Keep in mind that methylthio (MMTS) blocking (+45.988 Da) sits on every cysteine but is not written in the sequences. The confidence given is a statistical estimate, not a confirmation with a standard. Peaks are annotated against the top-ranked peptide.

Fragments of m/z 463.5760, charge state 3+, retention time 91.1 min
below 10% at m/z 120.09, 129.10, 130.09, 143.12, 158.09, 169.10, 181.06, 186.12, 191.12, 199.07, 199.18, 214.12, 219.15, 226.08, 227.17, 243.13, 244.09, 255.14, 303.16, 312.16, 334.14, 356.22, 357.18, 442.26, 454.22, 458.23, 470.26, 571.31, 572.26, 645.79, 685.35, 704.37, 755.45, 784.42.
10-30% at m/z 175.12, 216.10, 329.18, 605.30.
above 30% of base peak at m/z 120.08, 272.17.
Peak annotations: 175.12 y1 +R, 272.17 y2 +P, 458.23 y4 +AD, 605.30 y5 +F, 303.16 y5(2+), 704.37 y6 +V, 216.10 b2 +SQ, 329.18 b3 +L, 442.26 b4 +L, 571.31 b5 +E, 685.35 b6 +N, 784.42 b7 +V, 158.09 y1-NH3, 255.14 y2-NH3, 199.07 b2-NH3, 312.16 b3-NH3, 186.12 int. NV-CO, 199.18 int. LL-CO, 214.12 int. NV, 226.08 int. EN-H2O, 227.17 int. LL, 243.13 int. LE, 244.09 int. EN, 334.14 int. FAD, 356.22 int. LLE, 357.18 int. LEN, 470.26 int. LLEN, 120.08 immonium F
Candidate: SQLLENVFADPR
Chance of being right: 0.99
Next best: nothing close
Modifications: none | Calculated mass: 1387.7096 Da | Precursor error: -2.5 ppm | Bonds covered: 9 of 11 | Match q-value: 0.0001 | From protein: Pyruvate dehydrogenase E1 component subunit alpha (AXG93_1052s1020, A0A176VU04) | Protein positions: 400-411 | Organism: Marchantia polymorpha | Observed mass: 1387.706 Da | Stretches of unproven order: S1-Q2, A9-D10

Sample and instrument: Sample from Marchantia polymorpha. The protease here was trypsin. Fragment spectra were generated by HCD and measured on Orbitrap Exploris 480.